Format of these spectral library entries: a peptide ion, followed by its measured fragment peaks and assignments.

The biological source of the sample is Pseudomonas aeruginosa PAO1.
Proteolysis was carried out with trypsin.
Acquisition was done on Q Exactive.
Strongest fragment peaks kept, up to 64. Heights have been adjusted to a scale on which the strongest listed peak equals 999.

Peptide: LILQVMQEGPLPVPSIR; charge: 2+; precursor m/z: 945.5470
171.112:40,
175.118:200 <y1>,
180.926:29,
183.148:31 <internal PL-CO>,
187.143:67,
197.128:32 <internal PV>,
199.180:275 <a2>,
204.134:43,
211.144:39 <internal PL>,
213.159:29,
215.138:60,
227.175:401 <b2>,
228.133:42 <internal QV>,
242.149:339 <internal LQ>,
258.108:34 <internal QE>,
288.201:57 <y2>,
340.258:64 <b3>,
341.218:168 <internal LQV>,
355.232:122 <internal ILQ>,
359.173:38 <internal QVM>,
373.191:36,
390.196:39,
440.328:40,
454.299:167 <internal ILQV>,
455.256:43 <y4-NH3>,
468.315:60 <b4>,
472.287:999 <y4>,
488.220:39 <internal VMQE>,
489.272:50,
567.385:63 <b5>,
668.409:504 <y6>,
696.365:43,
777.373:54,
786.391:46,
865.458:57,
878.543:319 <y8>,
935.564:606 <y9>,
956.552:50,
1064.617:277 <y10>,
1071.010:137,
1071.497:190,
1176.632:65,
1184.537:53,
1185.563:58,
1192.667:377 <y11>,
1323.704:564 <y12>,
1422.768:287 <y13>,
1423.761:330 <y13 M+1>
Confidence in the match: confident, 99%

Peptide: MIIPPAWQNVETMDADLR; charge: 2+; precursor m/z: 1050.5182
159.092:42 <imm W>,
160.477:14,
169.096:24 <internal PA>,
172.116:17,
175.118:93 <y1>,
183.150:17,
185.128:16,
217.136:280 <a2>,
245.132:206 <b2>,
255.149:22,
266.149:88 <internal PPA>,
272.176:31,
288.202:449 <y2>,
304.162:19,
340.203:24 <b3-H2O>,
343.208:86,
452.228:22 <internal PPAW>,
474.266:113 <y4>,
580.290:23 <internal PPAWQ>,
589.293:28 <y5>,
821.381:26 <y7>,
823.375:29 <y14²⁺>,
823.882:41 <y14²⁺ M+1>,
871.909:699 <y15²⁺>,
872.410:999 <y15²⁺ M+1>,
950.427:31 <y8>,
951.421:33,
1163.528:67 <y10>,
1269.540:29,
1291.591:82 <y11>,
1304.095:38,
1455.627:77,
1456.601:86,
1477.664:99 <y12>,
1645.748:123 <y14>,
1646.748:161 <y14 M+1>,
1650.770:36,
1742.813:156 <y15>,
1743.813:232 <y15 M+1>
Confidence in the match: confident, 99%

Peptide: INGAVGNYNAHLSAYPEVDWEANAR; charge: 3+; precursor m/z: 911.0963
175.119:77 <y1>,
198.087:54,
201.123:104,
221.103:61,
225.098:100,
226.081:64,
227.104:57,
228.134:125 <b2>,
229.119:78,
243.109:622,
285.103:81,
285.156:268 <b3>,
311.172:106,
356.139:83,
357.122:266,
374.148:399,
431.237:111 <y4>,
435.270:68,
442.213:76,
471.212:69,
534.342:95,
560.285:78 <y5>,
643.547:72,
717.392:79,
746.357:372 <y6>,
816.455:103,
821.445:114,
831.392:87,
861.383:111 <y7>,
879.427:84 <y15²⁺>,
901.451:92,
960.458:101 <y8>,
1117.600:863,
1118.605:999,
1139.521:281,
1186.546:632 <y10>,
1246.671:105,
1253.083:117,
1332.689:438,
1333.694:513,
1349.613:109 <y11>,
1421.653:123,
1507.681:391 <y13>,
1537.694:151,
1620.770:207 <y14>,
1621.753:260
Confidence in the match: confident, 99%

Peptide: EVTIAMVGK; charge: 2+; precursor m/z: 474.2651
156.102:97,
157.133:19 <internal IA-CO>,
159.077:16,
159.090:12,
165.102:12,
169.096:15,
169.133:58,
173.128:13,
175.090:28 <internal AM-CO>,
175.119:108,
183.113:573,
185.128:56 <internal IA>,
186.123:142 <y2-H2O>,
187.087:19,
187.107:102 <y2-NH3>,
187.144:546 <internal TI-CO>,
187.160:24,
197.128:20 <internal TI-H2O>,
199.109:14,
201.123:996 <a2>,
203.084:181 <internal AM>,
203.121:23 <internal MV-CO>,
204.134:698 <y2>,
211.107:124 <b2-H2O>,
215.139:145 <internal TI>,
229.118:168 <b2>,
231.117:27 <internal MV>,
246.123:29,
246.156:29,
281.102:23,
286.175:290 <y3-NH3>,
294.144:81,
302.153:29 <internal AMV>,
303.202:538 <y3>,
311.172:18,
312.154:210 <b3-H2O>,
316.169:66 <internal IAM>,
317.078:54,
341.217:22,
359.172:19 <internal AMVG>,
379.234:243,
385.190:32,
389.222:57,
397.246:103,
399.204:49,
407.227:72,
417.219:124 <y4-NH3>,
425.240:99 <b4-H2O>,
434.242:358 <y4>,
487.262:25,
488.287:18,
496.277:71 <b5-H2O>,
498.274:31,
505.280:999 <y5>,
507.275:18,
618.361:230 <y6>,
620.281:23,
676.325:29,
719.410:418 <y7>
Confidence in the match: confident, 99%

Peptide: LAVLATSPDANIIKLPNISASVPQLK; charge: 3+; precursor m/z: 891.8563
157.133:157 <a2>,
171.112:37 <internal AV>,
185.128:601 <b2>,
185.163:85 <internal VL-CO>,
212.102:36 <internal PN>,
213.159:59 <internal VL>,
226.118:187 <internal PQ>,
239.174:174,
244.093:24,
256.165:51,
260.194:90 <y2>,
268.165:28,
284.123:26 <internal PDA>,
284.196:663 <b3>,
286.172:28,
298.214:35,
325.187:57 <internal LPN>,
339.203:115 <internal PQL>,
355.234:176 <internal AVLA>,
369.248:43,
369.289:52,
371.233:40 <y3-NH3>,
397.281:99 <b4>,
398.166:122 <internal PDAN>,
438.271:32 <internal LPNI>,
454.262:31,
468.315:30 <b5>,
480.785:48,
483.254:41 <internal PNISA>,
485.307:999 <y4>,
511.252:148 <internal PDANI>,
577.829:35,
598.278:33,
624.332:44 <internal PDANII>,
669.347:46,
671.407:44 <y6>,
754.447:34,
829.481:104 <y8>,
865.510:55,
903.534:42 <y17²⁺>,
952.551:40 <y18-NH3²⁺>,
1009.577:115 <y19²⁺>,
1010.084:182 <y19²⁺ M+1>,
1053.589:183,
1103.614:106 <y21²⁺>,
1124.635:54,
1130.631:96 <y22-NH3²⁺>,
1136.634:44 <y11-NH3>,
1139.147:41 <y22²⁺>,
1139.632:181,
1153.657:457 <y11>,
1196.183:125,
1266.740:167 <y12>,
1394.826:114 <y13>,
1508.939:107
Confidence in the match: confident, 99%